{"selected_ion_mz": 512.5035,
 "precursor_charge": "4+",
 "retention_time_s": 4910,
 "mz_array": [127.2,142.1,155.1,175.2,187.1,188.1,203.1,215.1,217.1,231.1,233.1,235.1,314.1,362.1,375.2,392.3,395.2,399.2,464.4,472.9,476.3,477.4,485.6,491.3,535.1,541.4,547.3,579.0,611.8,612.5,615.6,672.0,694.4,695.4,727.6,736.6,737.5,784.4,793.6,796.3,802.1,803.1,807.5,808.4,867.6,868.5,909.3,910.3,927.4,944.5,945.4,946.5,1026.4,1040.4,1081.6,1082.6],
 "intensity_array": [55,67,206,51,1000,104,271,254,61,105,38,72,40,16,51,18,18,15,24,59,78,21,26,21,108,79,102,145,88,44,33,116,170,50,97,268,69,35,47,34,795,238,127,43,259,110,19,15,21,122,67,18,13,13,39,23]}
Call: DVVMMENFHHIFATLSR - high, 99%
Calculated monoisotopic mass: 2045.9815 Da | Precursor error: +1.6 ppm | Intensity explained: 70% | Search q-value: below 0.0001 | Source protein: Exocyst complex component 1 (Exoc1, Q8R3S6) | Species: Mus musculus | Measured neutral mass: 2045.985 Da | Order not fixed by the main ion series: D1-V2, N7-F8, L15-S16
Fragment assignments: y1 +R = 175.2; y3 +LS = 375.2; y4 +T = 476.3; y5 +A = 547.3; y6 +F = 694.4; y7 +I = 807.5; y8 +H = 944.5; y8++ = 472.9; y9 +H = 1081.6; y9++ = 541.4; y11++ +NF = 672.0; y12++ +E = 736.6; y13++ +M = 802.1; y13+++ = 535.1; y14++ +M = 867.6; y14+++ = 579.0; b2 +DV = 215.1; b3 +V = 314.1; y12-H2O++ = 727.6; a2 = 187.1; b10-H2O++ or y15+++ = 611.8; y4 isotope = 477.4; y6 isotope = 695.4; y7 isotope = 808.4; y8 isotope = 945.4; y9 isotope = 1082.6

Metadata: The sample was taken from Mus musculus. Recorded for this sample: strain: Swiss; material: brain synaptic membrane fraction; time: postnatal day 15. Protein digestion was performed with trypsin. Fragmentation by HCD; spectra measured on Orbitrap Fusion. MS2 resolution: low (0.5 m/z tolerance).